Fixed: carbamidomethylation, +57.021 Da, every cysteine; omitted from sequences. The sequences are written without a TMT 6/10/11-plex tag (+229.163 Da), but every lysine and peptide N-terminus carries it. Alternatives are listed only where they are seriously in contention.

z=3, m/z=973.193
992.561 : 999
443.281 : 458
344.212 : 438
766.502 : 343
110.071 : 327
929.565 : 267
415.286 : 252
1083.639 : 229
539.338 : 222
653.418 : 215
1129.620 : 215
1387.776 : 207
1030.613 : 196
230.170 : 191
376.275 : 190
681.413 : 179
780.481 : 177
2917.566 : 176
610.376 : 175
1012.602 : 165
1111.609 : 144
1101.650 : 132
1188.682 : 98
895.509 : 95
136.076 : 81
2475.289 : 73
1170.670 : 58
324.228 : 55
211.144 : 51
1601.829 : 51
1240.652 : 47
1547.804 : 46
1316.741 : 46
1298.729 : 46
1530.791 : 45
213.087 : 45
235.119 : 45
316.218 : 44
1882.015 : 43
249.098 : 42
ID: NVPILYTASQACLQHPDVAAYK (0.99)
Mods: only the fixed ones; Matched intensity: 99%; Bond coverage: 19 of 21; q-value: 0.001; Protein match: Catenin alpha-1 (CTNNA1, P35221); Protein positions: 217-238; Organism: Homo sapiens; Neutral mass: 2916.557 Da
Peak assignments:
| m/z | ion |
|---|---|
| 110.071 | immonium H |
| 136.076 | immonium Y |
| 211.144 | int. PI |
| 213.087 | int. PD |
| 230.170 | intact tag |
| 235.119 | int. HP |
| 316.218 | a1 |
| 324.228 | int. PIL |
| 344.212 | b1 |
| 376.275 | y1 |
| 415.286 | a2 |
| 443.281 | b2 |
| 539.338 | y2 |
| 610.376 | y3 |
| 653.418 | b4 |
| 681.413 | y4 |
| 766.502 | b5 |
| 780.481 | y5 |
| 895.509 | y6 |
| 929.565 | b6 |
| 992.561 | y7 |
| 1012.602 | b7-H2O |
| 1030.613 | b7 |
| 1083.639 | b8-H2O |
| 1101.650 | b8 |
| 1111.609 | y8-H2O |
| 1129.620 | y8 |
| 1170.670 | b9-H2O |
| 1188.682 | b9 |
| 1240.652 | y9-NH3 |
| 1298.729 | b10-H2O |
| 1316.741 | b10 |
| 1387.776 | b11 |
| 1530.791 | y11 |
| 1547.804 | b12 |
| 1601.829 | y12 |
| 2475.289 | y20 |
| 2917.566 | p |

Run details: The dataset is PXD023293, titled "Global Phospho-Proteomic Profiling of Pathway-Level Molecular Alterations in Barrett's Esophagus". The sample was obtained from Homo sapiens. Experimental condition: material: esophageal biopsy; multiplexed: Barrett's esophagus, paired adjacent normal and non-Barrett's control biopsies. Protein cleavage by trypsin. Analysis was carried out on Q Exactive HF-X. Note that fragments of known charge are reported as if singly charged.